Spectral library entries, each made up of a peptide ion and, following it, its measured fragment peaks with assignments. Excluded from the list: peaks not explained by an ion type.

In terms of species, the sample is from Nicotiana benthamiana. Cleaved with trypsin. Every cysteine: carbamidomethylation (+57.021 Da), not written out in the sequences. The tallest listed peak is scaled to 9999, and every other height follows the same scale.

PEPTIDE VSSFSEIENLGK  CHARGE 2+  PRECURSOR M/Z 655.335
peak(256.131, 2541) "b3-H2O"
peak(553.282, 2937) "y10-H2O^2"
peak(560.308, 2597) "y5"
peak(637.283, 2231) "b6"
peak(673.395, 4123) "y6"
peak(802.426, 961) "y7"
peak(889.460, 9999) "y8"
peak(993.442, 1496) "b9"
peak(1036.533, 4943) "y9"
peak(1123.570, 876) "y10"
peak(1210.599, 621) "y11"
P(correct): 99%

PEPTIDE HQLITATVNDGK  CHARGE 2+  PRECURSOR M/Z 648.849
peak(249.095, 108) "b2-NH3"
peak(266.128, 367) "b2"
peak(329.143, 164) "int VND"
peak(344.167, 155) "y7-NH3^2"
peak(379.207, 155) "b3"
peak(433.201, 435) "y4"
peak(492.284, 403) "b4"
peak(532.272, 311) "y5"
peak(571.311, 379) "y11-H2O^2"
peak(593.341, 348) "b5"
peak(615.306, 157) "y6-H2O"
peak(633.316, 401) "y6"
peak(640.338, 205) "precursor-NH3^2"
peak(664.380, 113) "b6"
peak(704.363, 244) "y7"
peak(747.428, 174) "b7-H2O"
peak(765.434, 142) "b7"
peak(805.399, 1428) "y8"
peak(864.505, 137) "b8"
peak(918.490, 1590) "y9"
peak(1031.579, 1261) "y10"
peak(1142.605, 113) "y11-NH3"
peak(1296.694, 9999) "precursor"
P(correct): 99%

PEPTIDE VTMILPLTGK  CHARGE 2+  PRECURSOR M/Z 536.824
peak(305.179, 885) "y3"
peak(346.178, 1090) "int TMI"
peak(418.266, 548) "y4"
peak(445.250, 691) "b4"
peak(515.317, 8241) "y5"
peak(610.385, 386) "y6-H2O"
peak(628.401, 6035) "y6"
peak(741.485, 7885) "y7"
peak(851.509, 523) "b8-H2O"
peak(872.525, 9999) "y8"
peak(973.584, 1756) "y9"
P(correct): 99%

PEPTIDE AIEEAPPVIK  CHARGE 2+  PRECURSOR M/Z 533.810
peak(314.166, 674) "b3"
peak(433.243, 1083) "y8-NH3^2"
peak(441.749, 2583) "y8^2"
peak(443.209, 1615) "b4"
peak(456.321, 1295) "y4"
peak(514.254, 807) "b5"
peak(525.298, 870) "precursor-NH3^2"
peak(553.370, 9574) "y5"
peak(624.403, 2502) "y6"
peak(753.450, 9999) "y7"
peak(864.481, 1881) "y8-H2O"
peak(882.487, 5322) "y8"
P(correct): 99%